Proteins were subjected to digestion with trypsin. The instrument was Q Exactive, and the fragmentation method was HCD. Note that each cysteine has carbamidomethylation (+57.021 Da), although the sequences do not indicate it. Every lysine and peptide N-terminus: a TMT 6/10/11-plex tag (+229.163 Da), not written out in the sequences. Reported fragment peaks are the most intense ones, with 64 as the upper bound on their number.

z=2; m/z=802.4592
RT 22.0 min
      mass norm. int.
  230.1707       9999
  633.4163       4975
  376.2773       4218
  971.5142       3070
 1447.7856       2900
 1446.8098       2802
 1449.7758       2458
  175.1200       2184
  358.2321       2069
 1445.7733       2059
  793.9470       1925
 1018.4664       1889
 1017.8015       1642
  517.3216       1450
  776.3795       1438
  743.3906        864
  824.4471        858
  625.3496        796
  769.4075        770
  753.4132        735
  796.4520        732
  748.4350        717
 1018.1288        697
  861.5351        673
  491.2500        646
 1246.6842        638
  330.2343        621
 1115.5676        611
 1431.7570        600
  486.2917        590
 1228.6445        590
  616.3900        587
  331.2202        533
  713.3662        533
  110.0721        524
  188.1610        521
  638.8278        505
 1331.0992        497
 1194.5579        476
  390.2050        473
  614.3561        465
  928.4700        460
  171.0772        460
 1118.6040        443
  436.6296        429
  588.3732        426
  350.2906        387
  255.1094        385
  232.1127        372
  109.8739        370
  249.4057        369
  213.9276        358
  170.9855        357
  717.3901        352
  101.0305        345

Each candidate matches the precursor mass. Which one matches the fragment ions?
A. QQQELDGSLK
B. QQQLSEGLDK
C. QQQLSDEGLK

The answer is A.

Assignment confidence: 99%
Assignments:
ion	m/z
cleaved tag	230.17
a1	330.23
b1	358.23
y1	376.28
b2	486.29
b3	614.36
y4-NH3	616.39
y4	633.42
b4	743.39
y5	748.44
parent-NH3^2	793.95
y6	861.54
b6	971.51
b8	1115.57
y8	1118.60
b9	1228.64
y9	1246.68